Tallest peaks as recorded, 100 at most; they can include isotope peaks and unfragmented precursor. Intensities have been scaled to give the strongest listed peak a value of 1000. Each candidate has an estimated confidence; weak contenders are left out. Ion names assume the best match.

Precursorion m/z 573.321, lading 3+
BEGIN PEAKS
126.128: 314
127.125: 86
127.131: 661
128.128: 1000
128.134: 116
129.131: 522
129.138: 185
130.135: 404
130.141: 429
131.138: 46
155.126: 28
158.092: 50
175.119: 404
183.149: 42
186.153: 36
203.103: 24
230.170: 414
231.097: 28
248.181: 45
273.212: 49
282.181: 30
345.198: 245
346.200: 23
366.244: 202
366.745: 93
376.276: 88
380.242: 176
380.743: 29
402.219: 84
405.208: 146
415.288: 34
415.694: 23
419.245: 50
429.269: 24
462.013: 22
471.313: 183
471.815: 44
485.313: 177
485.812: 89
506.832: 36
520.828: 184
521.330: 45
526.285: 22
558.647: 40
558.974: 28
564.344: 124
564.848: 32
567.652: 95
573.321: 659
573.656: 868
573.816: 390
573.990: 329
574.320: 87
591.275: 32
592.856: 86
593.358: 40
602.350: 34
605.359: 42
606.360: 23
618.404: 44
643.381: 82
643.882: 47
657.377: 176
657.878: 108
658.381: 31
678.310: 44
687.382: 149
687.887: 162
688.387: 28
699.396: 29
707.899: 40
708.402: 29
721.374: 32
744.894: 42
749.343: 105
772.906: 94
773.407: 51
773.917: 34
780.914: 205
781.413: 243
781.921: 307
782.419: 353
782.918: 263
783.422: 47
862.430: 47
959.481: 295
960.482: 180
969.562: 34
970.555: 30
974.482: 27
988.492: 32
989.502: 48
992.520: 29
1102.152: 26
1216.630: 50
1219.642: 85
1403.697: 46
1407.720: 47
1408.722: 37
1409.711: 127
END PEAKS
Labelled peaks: 128.128 (tag reporter), 573.656 (precursor+++ iso1), 127.131 (tag reporter), 573.321 (precursor+++), 129.131 (tag reporter), 130.141 (tag reporter), 230.170 (tag ion), 130.135 (tag reporter), 175.119 (y(1)+), 573.990 (precursor+++ iso2), 126.128 (tag reporter), 959.481 (y(9)+), 345.198 (b(1)+), 129.138 (tag reporter), 520.828 (b(6)++), 960.482 (y(9)+ iso1), 485.313 (b(5)++), 380.242 (b(3)++), 657.377 (b(9)++), 687.887 (y(11)++ iso1), 687.382 (y(11)++), 405.208 (y(3)+), 564.344 (b(7)++), 128.134 (tag reporter), 657.878 (b(9)++ iso1), 749.343 (y(7)+), 567.652 (precursor-NH3+++), 485.812 (b(5)++ iso1), 574.320 (precursor+++ iso3), 592.856 (b(8)++), 127.125 (tag reporter), 402.219 (b(2)+), 158.092 (y(1)-NH3+), 862.430 (y(8)+), 131.138 (tag reporter), 521.330 (b(6)++ iso1), 678.310 (y(6)+), 593.358 (b(8)++ iso1), 707.899 (b(10)++), 564.848 (b(7)++ iso1), 591.275 (y(5)+), 658.381 (b(9)++ iso2), 282.181 (internal PIA), 380.743 (b(3)++ iso1), 699.396 (b(10)-NH3++), 708.402 (b(10)++ iso1), 688.387 (y(11)++ iso2), 346.200 (b(1)+ iso1)
Assignment: (tmt)-DGK(tmt)PIASGETER [very high]
Chemical formula: C67[13C]8H126N18[15N]2O25; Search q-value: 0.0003; Protein match: Hemicentin-1 (HMCN1, Q96RW7); Organism: Homo sapiens; Neutral mass: 1716.941 Da

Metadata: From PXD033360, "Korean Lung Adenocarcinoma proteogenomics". Species: Homo sapiens. Sample conditions: material: lung tissue; clinical group: never-smoker lung adenocarcinoma without EGFR or ALK alteration; extract: tryptic peptides, high-pH reversed-phase fraction, global proteome; fraction: 6. Enzymatic digestion was performed using trypsin. Instrument: Q Exactive (fragmentation by HCD).